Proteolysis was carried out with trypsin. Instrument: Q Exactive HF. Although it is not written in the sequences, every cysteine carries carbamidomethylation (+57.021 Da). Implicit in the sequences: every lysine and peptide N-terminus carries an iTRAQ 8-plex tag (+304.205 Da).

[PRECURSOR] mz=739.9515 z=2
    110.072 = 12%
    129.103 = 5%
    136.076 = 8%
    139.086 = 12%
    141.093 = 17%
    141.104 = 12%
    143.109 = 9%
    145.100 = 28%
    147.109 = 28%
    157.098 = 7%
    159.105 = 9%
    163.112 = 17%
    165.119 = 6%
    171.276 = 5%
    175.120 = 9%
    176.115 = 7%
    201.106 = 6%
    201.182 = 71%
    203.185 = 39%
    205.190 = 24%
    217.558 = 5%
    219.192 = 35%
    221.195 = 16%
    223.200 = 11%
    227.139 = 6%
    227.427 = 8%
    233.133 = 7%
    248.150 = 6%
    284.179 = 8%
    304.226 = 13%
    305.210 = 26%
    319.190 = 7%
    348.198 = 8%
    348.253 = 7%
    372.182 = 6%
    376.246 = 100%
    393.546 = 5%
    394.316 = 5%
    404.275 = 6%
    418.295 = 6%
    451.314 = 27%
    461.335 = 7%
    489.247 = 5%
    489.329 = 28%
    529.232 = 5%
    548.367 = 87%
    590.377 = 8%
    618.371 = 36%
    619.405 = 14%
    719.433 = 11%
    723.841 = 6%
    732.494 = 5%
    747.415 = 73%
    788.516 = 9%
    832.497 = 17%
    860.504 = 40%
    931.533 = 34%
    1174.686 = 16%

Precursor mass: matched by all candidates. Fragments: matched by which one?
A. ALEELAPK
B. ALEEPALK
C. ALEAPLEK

(A)
b and y ions that find a matching peak: 10 for A, 6 for B and 4 for C.

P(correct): 0.99
Peak labels:
ion	m/z
cleaved tag	305.210
a1	348.253
b1	376.246
y1	451.314
a2	461.335
b2	489.329
y2	548.367
a3	590.377
b3	618.371
y3	619.405
y4	732.494
b4	747.415
a5	832.497
b5	860.504
b6	931.533